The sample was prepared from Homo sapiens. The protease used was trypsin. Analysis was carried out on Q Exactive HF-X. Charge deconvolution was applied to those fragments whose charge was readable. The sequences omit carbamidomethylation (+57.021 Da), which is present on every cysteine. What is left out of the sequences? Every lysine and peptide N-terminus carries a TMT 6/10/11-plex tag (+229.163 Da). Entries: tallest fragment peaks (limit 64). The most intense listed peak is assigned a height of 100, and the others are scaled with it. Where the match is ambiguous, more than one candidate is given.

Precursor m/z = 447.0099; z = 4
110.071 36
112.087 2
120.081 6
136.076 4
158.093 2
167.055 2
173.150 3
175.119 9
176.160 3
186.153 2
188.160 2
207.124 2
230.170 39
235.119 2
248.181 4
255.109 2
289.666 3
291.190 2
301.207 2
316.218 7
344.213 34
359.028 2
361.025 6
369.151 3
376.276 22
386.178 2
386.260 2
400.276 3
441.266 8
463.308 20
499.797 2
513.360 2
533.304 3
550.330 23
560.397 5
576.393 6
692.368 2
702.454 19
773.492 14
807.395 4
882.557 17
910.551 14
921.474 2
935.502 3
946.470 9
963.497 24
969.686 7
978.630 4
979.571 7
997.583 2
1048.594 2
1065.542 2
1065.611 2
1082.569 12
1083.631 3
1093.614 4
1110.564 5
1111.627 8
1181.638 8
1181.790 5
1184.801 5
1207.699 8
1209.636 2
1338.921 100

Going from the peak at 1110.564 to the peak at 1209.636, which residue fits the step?
The residue matching the gap of 99.072 is valine (V), residue mass 99.068.

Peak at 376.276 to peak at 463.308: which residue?
The gap is 87.032, which matches serine (S), residue mass 87.032.

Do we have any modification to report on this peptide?
None.

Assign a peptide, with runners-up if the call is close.
NPHNDRFVLSK - high

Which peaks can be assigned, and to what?
110.071 = immonium H, 112.087 = immonium R-NH3, 120.081 = immonium F, 230.170 = tag ion, 289.666 = b3++, 316.218 = a1, 344.213 = b1, 376.276 = y1, 386.178 = internal NDR, 441.266 = b2, 463.308 = y2, 550.330 = a3, 576.393 = y3, 692.368 = b4, 807.395 = b5, 935.502 = a6, 946.470 = b6-NH3, 963.497 = b6, 978.630 = y6, 1082.569 = a7, 1110.564 = b7, 1181.638 = a8, 1207.699 = y8, 1209.636 = b8